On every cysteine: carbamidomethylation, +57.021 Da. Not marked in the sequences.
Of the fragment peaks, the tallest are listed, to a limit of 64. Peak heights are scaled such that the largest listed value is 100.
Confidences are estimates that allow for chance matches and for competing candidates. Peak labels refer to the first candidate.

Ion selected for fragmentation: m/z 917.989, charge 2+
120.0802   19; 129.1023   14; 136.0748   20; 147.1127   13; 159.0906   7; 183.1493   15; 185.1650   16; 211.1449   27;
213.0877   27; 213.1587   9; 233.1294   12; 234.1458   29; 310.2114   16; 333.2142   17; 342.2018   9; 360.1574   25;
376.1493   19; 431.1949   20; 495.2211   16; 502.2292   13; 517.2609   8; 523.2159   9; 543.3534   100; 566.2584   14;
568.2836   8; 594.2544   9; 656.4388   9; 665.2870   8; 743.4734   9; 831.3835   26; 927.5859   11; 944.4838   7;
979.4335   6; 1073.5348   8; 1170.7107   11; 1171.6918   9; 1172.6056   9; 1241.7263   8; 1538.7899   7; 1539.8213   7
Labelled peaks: 120.0802 [immonium F], 129.1023 [y1-H2O], 136.0748 [immonium Y], 147.1127 [y1], 159.0906 [immonium W], 183.1493 [IP-CO internal], 185.1650 [LV-CO internal], 211.1449 [IP internal], 213.0877 [PD internal], 213.1587 [LV internal], 233.1294 [a2], 234.1458 [y2], 310.2114 [PLV internal], 333.2142 [y3], 360.1574 [PDF internal], 376.1493 [b3], 431.1949 [PDFA internal], 495.2211 [a4], 502.2292 [PDFAA internal], 523.2159 [b4], 543.3534 [y5], 566.2584 [a5], 594.2544 [b5], 656.4388 [y6], 665.2870 [b6], 743.4734 [y7], 927.5859 [y9], 979.4335 [b9], 1170.7107 [y11], 1241.7263 [y12]
Potential peptides: {"YPDFAAGWALSIPLVSK": 0.99}
Chemical formula: C89H131N19O23
Bond coverage: 12 of 16
Observed mass: 1833.963 Da
Residues whose order the peaks leave open: Y1-D3, G7-W8, P13-L14

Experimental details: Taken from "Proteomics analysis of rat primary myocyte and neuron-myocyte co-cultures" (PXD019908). Material from Rattus norvegicus was analysed. The study asks how sympathetic neurons affect cardiomyocyte network dynamics and conduction, using neonatal rat cardiomyocyte monocultures and sympathetic stellate neuron–cardiomyocyte co-cultures. Label-free proteomics compared co-cultures with myocyte monocultures. Only the co-culture runs are in this set. Proteolytic enzyme: trypsin. Run on Q Exactive.